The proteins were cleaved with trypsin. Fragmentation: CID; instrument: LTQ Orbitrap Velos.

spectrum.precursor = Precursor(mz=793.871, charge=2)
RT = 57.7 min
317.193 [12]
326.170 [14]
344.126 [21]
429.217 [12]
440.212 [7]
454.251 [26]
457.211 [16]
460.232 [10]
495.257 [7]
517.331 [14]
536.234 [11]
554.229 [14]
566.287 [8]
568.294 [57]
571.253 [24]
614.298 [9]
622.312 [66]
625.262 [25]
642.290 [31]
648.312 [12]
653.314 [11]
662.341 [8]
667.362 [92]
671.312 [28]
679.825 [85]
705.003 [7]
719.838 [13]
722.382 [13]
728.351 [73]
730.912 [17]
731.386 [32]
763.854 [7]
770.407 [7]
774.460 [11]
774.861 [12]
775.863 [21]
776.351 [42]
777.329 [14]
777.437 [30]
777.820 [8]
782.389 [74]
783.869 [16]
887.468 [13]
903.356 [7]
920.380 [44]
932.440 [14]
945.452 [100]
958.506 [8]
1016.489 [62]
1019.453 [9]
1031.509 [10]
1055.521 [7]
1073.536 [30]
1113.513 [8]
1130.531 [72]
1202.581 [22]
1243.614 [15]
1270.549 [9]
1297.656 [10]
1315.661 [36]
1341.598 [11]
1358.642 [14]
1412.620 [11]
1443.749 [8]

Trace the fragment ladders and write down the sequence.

Given a precursor m/z of 793.871 and a charge of 2+, the neutral mass equals 1585.727 Da.

Starting from water plus a proton (19.018), the y series reads from the C-terminus:
y 317.193: +298.175 = an unread stretch
y 454.251: +137.058 = H
y 568.294: +114.043 = N
y 667.362: +99.068 = V
y 782.389: +115.027 = D
y 945.452: +163.063 = Y
y 1016.489: +71.037 = A
y 1130.531: +114.042 = N
y 1243.614: +113.083 = L/I
y 1358.642: +115.028 = D
Whole peptide (MH+) minus the last y ion: 228.09 = maybe D + L/I, or E + V, or M + P, or N + N; order not shown

b series (read from the N-terminus; start 1.007, a proton):
b 344.126: +343.119 = an unread stretch
b 457.211: +113.085 = L/I
b 571.253: +114.042 = N
b 642.290: +71.037 = A
b 920.380: +278.090 = maybe D + Y, or F + M, or M + M(+15.99); order not shown
b 1019.453: +99.073 = V
b 1270.549: +251.096 = maybe H + N; order not shown
b 1341.598: +71.049 = A
b 1412.620: +71.022 = A
Step from the last b ion to MH+ less water: 156.10 = R

What the steps support is [gap 228.09]DLNAYDVNHAAR; they leave the rest open. I and L are not distinguished.

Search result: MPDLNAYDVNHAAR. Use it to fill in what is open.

228.09 = MP (calculated 228.093)
Calculated mass 1585.731 Da; observed 1585.727 Da.

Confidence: 0.99
Peak labels: y8 at 945.452; y6 at 667.362; y12^2+ at 679.825; y7 at 782.389; y13^2+ at 728.351; y10 at 1130.531; y11^2+ at 622.312; y9 at 1016.489; y5 at 568.294; b8 at 920.380; b6 at 642.290; y12-NH3^2+ at 671.312; y4 at 454.251; b6-NH3 at 625.262; b5 at 571.253; b3 at 344.126; b4 at 457.211; y11 at 1243.614; b5-NH3 at 554.229; PDL internal at 326.170; y12 at 1358.642; y13-NH3^2+ at 719.838; a4 at 429.217; y3 at 317.193; b12 at 1341.598; b13 at 1412.620; b11 at 1270.549; a6 at 614.298; b9 at 1019.453; y10-NH3 at 1113.513; PDLN internal at 440.212; b8-NH3 at 903.356